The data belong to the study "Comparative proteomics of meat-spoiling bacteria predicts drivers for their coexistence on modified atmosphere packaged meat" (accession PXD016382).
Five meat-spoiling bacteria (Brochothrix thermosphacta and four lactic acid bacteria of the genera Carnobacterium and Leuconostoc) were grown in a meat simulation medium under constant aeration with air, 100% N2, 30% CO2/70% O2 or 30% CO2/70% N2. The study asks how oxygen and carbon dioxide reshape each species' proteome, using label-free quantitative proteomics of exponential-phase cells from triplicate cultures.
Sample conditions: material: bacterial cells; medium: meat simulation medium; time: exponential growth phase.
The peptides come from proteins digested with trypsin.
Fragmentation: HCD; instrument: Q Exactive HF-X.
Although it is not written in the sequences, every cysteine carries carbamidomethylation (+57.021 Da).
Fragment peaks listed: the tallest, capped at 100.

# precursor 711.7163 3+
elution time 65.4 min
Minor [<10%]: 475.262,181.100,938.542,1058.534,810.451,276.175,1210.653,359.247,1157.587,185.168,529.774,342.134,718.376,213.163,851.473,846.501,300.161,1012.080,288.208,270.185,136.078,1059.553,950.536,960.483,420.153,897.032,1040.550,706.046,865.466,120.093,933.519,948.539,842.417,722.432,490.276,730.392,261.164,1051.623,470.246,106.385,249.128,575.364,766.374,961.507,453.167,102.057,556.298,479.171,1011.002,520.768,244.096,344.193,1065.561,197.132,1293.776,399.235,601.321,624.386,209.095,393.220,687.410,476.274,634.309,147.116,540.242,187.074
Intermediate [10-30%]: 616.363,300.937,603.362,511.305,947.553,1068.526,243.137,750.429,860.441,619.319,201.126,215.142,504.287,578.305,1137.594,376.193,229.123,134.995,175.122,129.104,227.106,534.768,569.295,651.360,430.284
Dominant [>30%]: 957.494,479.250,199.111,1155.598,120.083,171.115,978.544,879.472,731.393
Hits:
1. DIFKDIFVPTPEDWAALR, 99%
Modifications: none | Theoretical neutral mass: 2132.0942 Da | Explained intensity: 63% | Measured neutral mass: 2132.127 Da
Fragment ions: 957.49 [y8]; 479.25 [y8^2]; 199.11 [internal PT]; 1155.60 [y10]; 120.08 [Imm-F]; 171.12 [internal PT-28]; 978.54 [b8]; 879.47 [b7]; 731.39 [y6]; 616.36 [y5]; 860.44 [y7]; 619.32 [b5]; 201.13 [a2]; 504.29 [b4]; 578.31 [y10^2]; 1137.59 [y10-18]; 376.19 [b3]; 229.12 [b2]; 175.12 [y1]; 227.11 [internal PE]; 569.30 [y10-18^2]; 430.28 [y4]; 475.26 [internal DIFV]; 181.10 [internal PT-18]; 1058.53 [y9]; 276.18 [internal FK]; 359.25 [y3]; 529.77 [y9^2]; 342.13 [internal PED]; 288.21 [y2]; 706.05 [parent-17^3]; 261.16 [internal IF]; 470.25 [y8-18^2]; 961.51 [b8-17]; 102.06 [Imm-E]; 520.77 [y9-18^2]; 197.13 [internal VP]; 209.10 [internal PE-18]; 540.24 [internal PTPED]